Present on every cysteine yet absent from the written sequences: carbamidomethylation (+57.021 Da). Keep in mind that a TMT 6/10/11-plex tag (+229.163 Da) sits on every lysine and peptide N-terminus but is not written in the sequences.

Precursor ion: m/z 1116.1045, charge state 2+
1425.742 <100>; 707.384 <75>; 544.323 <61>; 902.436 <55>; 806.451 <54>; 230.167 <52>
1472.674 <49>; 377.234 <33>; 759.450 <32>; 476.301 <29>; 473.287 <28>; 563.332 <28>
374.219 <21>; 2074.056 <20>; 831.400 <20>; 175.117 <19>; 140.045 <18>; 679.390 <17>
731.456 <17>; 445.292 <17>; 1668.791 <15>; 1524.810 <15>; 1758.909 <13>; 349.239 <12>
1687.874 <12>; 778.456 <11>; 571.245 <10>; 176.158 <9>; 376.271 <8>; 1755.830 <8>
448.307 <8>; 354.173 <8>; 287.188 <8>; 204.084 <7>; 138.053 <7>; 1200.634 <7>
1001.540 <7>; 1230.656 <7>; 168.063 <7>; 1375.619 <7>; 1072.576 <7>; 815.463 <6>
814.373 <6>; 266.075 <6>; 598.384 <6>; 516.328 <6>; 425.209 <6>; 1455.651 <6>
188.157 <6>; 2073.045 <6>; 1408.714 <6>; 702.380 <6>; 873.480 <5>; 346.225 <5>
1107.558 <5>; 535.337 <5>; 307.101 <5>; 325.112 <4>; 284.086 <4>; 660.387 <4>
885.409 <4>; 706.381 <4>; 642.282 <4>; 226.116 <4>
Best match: GSVAYVPQQAWIQNATLR
Est. probability: 0.99
Competing matches: -
Mods: only the fixed ones
Chemical formula: C98[13C]4H160N27[15N]O28
Calculated mass: 2230.2061 Da
Error: -5.2 ppm
Matched intensity: 55%
Observed mass: 2230.194 Da
Order taken from the database: P7-Q8, Q13-L17
Fragment assignments:
y1: 175.12
y6: 702.38
y7: 815.46
y8: 1001.54
y9: 1072.58
y10: 1200.63
y12: 1425.74
y13: 1524.81
y14: 1687.87
y15: 1758.91
b1: 287.19
b2: 374.22
b3: 473.29
b4: 544.32
b5: 707.38
b6: 806.45
b10: 1230.66
y12-NH3: 1408.71
a2: 346.23
a3: 445.29
a4: 516.33
a5: 679.39
a6: 778.46
internal PQ: 226.12
internal PQQ: 354.17
internal PQQA: 425.21
cleaved tag: 230.17

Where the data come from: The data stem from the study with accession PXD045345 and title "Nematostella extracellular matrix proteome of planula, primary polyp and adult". The sample was obtained from Nematostella vectensis. The enzyme used for digestion was trypsin. Data were collected on Q Exactive.